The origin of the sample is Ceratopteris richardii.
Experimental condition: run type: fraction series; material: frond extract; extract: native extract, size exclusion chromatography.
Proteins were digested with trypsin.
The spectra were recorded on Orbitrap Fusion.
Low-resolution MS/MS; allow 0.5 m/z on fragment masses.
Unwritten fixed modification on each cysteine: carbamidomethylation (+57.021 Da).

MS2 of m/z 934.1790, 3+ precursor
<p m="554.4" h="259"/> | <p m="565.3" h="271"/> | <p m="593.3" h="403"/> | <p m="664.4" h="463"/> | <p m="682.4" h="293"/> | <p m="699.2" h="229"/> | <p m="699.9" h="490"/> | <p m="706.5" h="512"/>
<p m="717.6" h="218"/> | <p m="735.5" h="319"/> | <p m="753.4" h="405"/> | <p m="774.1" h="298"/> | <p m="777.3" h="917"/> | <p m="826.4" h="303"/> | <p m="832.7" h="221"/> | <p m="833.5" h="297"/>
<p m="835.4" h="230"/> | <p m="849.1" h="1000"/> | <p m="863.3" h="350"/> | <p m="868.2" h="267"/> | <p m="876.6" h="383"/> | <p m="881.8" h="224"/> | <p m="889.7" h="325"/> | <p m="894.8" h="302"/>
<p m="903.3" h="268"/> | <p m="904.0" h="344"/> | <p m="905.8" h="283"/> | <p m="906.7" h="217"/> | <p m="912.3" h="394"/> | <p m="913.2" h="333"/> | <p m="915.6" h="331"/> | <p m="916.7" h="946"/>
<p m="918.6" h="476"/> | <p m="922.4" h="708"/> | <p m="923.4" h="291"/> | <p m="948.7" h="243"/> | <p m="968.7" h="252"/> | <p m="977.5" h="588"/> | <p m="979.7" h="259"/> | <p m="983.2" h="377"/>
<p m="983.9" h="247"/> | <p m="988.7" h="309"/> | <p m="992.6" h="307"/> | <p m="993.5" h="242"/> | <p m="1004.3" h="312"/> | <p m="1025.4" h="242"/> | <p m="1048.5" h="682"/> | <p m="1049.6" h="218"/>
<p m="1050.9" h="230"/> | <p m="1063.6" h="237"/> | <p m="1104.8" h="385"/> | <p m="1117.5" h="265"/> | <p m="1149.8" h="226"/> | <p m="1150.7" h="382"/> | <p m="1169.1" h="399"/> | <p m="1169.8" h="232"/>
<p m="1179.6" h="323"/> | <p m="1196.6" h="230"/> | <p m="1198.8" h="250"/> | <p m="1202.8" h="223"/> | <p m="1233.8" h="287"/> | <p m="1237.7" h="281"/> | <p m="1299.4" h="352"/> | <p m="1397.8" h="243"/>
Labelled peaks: b5 (554.4), y5 (593.3), b6-H2O (664.4), b6 (682.4), y6 (706.5), b16-H2O++ or y16-H2O++ (774.1), y7 (777.3), b17++ (826.4), b18-H2O++ or y26+++ (868.2), b19++ (912.3), y9 (977.5), y20++ (983.2), y10 (1048.5), y10 isotope (1049.6), b10-NH3 (1063.6), b23++ (1104.8), b24++ (1169.1), b11 (1179.6), b25++ (1233.8), y25++ (1237.7), b26++ (1299.4)
Top hit: VVELIKPGMIVGLGTGSTASLAIEEMGK
Est. probability: 0.99
PTMs: none
Chemical formula: C123H214N30O39S2
Cleavages seen: 14 of 27
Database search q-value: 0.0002
Source protein: ribose-5-phosphate isomerase (KP509_19G031100, A0A8T2SIX5)
Residues: 80-107
Species: Ceratopteris richardii
Observed mass: 2799.515 Da
Order taken from the database: V1-E3, P7-G8, M9-V11, G12-S17, S20-L21, G27-K28